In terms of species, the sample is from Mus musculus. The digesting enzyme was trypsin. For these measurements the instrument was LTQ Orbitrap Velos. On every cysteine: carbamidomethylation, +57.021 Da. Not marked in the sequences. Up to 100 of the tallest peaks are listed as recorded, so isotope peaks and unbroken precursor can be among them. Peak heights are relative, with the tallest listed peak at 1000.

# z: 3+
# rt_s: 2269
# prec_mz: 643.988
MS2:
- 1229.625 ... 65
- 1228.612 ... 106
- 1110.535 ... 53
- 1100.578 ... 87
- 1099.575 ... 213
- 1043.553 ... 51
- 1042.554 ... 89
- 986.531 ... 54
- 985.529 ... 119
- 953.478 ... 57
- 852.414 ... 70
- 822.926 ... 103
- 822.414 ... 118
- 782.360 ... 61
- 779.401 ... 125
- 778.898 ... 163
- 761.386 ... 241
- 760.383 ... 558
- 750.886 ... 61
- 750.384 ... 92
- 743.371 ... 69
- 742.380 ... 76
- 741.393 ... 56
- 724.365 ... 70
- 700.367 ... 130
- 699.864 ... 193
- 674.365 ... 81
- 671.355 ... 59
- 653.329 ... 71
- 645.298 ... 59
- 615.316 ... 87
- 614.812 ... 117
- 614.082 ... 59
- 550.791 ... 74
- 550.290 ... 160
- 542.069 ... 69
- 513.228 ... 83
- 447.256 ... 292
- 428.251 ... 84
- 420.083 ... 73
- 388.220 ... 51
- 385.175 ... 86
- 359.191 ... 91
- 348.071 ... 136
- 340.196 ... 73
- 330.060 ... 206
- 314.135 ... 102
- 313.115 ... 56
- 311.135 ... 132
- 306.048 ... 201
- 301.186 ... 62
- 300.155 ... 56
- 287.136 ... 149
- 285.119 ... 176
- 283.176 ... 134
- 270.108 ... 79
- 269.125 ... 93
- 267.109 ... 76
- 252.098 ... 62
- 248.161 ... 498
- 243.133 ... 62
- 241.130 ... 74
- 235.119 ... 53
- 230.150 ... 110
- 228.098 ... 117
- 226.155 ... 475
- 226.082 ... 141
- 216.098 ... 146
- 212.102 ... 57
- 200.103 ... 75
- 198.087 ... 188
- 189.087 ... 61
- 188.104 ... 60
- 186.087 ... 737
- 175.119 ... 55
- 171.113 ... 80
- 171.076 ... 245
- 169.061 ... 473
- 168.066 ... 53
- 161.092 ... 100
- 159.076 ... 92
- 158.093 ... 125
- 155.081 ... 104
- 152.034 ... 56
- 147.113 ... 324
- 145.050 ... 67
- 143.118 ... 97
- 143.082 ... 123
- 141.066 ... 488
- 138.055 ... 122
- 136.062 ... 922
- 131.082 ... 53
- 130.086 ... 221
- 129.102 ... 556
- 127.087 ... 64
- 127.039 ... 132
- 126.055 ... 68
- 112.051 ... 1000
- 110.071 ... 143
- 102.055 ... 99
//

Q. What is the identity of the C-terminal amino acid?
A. K = lysine.

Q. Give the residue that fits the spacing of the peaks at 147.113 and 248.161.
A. For a gap of 101.048, the match is threonine (T), with residue mass 101.048.

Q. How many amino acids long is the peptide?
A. Its length is 20 residues.

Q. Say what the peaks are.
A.
y1 +K: 147.11
y2 +T: 248.16
y4 +AQ: 447.26
y7 +PTD: 760.38
y9 +PK: 985.53
y10 +G: 1042.55
y11 +G: 1099.58
y11++: 550.29
y12 +E: 1228.61
y12++: 614.81
y13++ +L: 671.36
y14++ +G: 699.86
y15++ +T: 750.38
y16++ +G: 778.90
y17++ +S: 822.41
b2 +AN: 186.09
b3 +T: 287.14
y1-H2O: 129.10
y1-NH3: 130.09
y2-H2O: 230.15
y3-NH3: 359.19
y7-H2O: 742.38
b2-NH3: 169.06
b3-H2O: 269.13
b3-NH3: 270.11
a2: 158.09
int(GTG-H2O): 198.09
int(GGP): 212.10
int(GTG): 216.10
int(GPK): 283.18
int(GLE): 300.16
int(PTD): 314.14
int(GGPK): 340.20
int(PTDA): 385.18
int(PTDAQ): 513.23
imm(E): 102.06
y11++ 13C: 550.79
y12++ 13C: 615.32
y14++ 13C: 700.37
y15++ 13C: 750.89
y7 13C: 761.39
y16++ 13C: 779.40
y9 13C: 986.53
y10 13C: 1043.55
y11 13C: 1100.58
y12 13C: 1229.63

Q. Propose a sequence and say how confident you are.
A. ANTSGTGLEGGPKPTDAQTK
Confidence: secure, 99%
Alternatives: none in contention

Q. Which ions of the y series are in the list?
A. y1, y2, y4, y7, y9, y10, y11, y12, y13, y14, y15, y16 and y17.

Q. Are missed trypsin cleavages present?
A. Zero.